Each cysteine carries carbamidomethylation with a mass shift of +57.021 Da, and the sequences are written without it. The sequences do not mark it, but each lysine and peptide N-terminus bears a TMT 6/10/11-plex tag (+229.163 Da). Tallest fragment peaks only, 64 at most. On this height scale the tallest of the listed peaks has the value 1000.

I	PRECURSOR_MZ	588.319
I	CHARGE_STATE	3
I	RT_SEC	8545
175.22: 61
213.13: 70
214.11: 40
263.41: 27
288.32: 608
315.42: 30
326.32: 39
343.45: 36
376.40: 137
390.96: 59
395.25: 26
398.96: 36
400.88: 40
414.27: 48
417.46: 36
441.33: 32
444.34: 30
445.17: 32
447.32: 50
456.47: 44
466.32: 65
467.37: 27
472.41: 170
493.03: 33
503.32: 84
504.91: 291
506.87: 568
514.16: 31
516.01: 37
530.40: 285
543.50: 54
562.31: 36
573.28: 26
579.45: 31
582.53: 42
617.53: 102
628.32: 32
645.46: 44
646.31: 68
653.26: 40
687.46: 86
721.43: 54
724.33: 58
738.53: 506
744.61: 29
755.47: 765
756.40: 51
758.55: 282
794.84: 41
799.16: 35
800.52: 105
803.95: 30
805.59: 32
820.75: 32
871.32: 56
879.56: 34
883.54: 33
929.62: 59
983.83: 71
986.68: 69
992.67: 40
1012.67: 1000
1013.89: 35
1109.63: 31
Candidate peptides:
* LEAPDIDLDLELR and a sodium ion in place of a proton (+21.982 Da), position not fixed by the fragments | fairly confident, 90%
What each peak is: y1 = 175.22; y2 = 288.32; a1 = 315.42; b1 = 343.45; y3 = 417.46; a2 = 444.34; b2 = 472.41; b7++ = 503.32; y8++ = 504.91; y4 = 530.40; b3 = 543.50; b9++ = 617.53; y5 = 645.46; b11++ = 738.53; b5 = 755.47; b5 13C = 756.40; y6 = 758.55

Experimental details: Species: Mus musculus. Recorded for this sample: strain: Diversity Outbred; material: heart; mixed in run: 10 mice of ages 6, 12 and 18 months, both sexes. Digestion was done with trypsin. How were the spectra acquired? On Orbitrap Fusion, using CID. The fragment scans are low resolution (about ±0.5 m/z).